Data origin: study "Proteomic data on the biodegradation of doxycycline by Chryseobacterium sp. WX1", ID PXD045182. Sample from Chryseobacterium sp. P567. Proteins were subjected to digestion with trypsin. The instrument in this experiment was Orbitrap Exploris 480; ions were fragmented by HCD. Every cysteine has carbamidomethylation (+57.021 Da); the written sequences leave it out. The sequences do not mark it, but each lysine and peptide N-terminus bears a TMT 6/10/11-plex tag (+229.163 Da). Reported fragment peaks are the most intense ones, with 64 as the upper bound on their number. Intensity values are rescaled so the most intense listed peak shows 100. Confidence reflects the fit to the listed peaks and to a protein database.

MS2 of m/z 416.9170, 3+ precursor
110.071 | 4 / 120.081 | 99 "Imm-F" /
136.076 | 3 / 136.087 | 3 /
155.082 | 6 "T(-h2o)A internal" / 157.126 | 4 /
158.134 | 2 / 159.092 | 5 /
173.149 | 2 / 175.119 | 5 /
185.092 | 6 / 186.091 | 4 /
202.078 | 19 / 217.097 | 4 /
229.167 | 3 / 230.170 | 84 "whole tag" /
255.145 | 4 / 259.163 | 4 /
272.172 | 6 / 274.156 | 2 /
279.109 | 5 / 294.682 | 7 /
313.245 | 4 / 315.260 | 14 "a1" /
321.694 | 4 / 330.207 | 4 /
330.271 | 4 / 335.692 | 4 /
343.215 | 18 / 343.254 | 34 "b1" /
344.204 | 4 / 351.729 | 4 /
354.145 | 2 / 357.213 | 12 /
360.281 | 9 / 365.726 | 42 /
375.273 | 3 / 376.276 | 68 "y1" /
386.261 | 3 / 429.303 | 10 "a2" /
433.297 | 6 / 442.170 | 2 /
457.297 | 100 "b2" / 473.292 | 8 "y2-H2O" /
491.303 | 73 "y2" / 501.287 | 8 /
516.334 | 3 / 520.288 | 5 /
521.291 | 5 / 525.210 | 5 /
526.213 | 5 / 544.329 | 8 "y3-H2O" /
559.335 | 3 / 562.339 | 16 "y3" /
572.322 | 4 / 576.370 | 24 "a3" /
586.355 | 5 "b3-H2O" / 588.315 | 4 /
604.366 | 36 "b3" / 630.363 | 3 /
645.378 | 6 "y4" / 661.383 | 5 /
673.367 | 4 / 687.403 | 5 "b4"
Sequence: INFT(-h2o)ADK
Certainty: 90%
PTMs: dehydration on T4
Mass error: +1.0 ppm
Cleavages seen: 6 of 6
Observed mass: 1247.729 Da
Order not fixed by the main ion series: none